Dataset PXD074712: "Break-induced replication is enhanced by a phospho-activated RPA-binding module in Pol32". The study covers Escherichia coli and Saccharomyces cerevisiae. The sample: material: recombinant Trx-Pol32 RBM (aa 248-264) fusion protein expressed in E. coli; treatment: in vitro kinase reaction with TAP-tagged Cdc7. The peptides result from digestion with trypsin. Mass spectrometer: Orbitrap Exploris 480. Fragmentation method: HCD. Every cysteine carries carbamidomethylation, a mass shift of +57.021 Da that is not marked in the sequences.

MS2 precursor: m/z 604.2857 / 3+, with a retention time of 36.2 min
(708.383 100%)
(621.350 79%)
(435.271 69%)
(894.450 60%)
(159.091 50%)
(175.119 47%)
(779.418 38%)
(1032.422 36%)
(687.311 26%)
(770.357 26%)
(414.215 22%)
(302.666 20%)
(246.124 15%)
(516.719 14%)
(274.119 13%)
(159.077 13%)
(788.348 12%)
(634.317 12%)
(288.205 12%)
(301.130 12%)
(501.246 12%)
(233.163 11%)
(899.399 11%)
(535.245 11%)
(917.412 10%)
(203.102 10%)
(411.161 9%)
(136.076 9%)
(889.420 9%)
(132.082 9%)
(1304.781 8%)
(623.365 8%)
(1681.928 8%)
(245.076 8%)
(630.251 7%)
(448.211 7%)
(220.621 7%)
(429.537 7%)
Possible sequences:
#1 IYHSGETEDASWFLR - almost certain
Monoisotopic mass: 1809.8322 Da; Error: +1.7 ppm; From protein: Putative esterase YheT (yheT, P45524); Organism: Escherichia coli
Labelled peaks: 175.12 y1; 288.21 y2; 435.27 y3; 621.35 y4; 708.38 y5; 779.42 y6; 894.45 y7; 414.22 b3; 501.25 b4; 687.31 b6; 788.35 b7; 917.41 b8; 1032.42 b9; 516.72 b9++; 302.67 y4-NH3++; 770.36 b7-H2O; 899.40 b8-H2O; 159.08 AS internal; 245.08 ED internal; 246.12 SW-CO internal; 274.12 SW internal; 301.13 YH internal; 411.16 HSGE internal; 136.08 immonium Y; 159.09 immonium W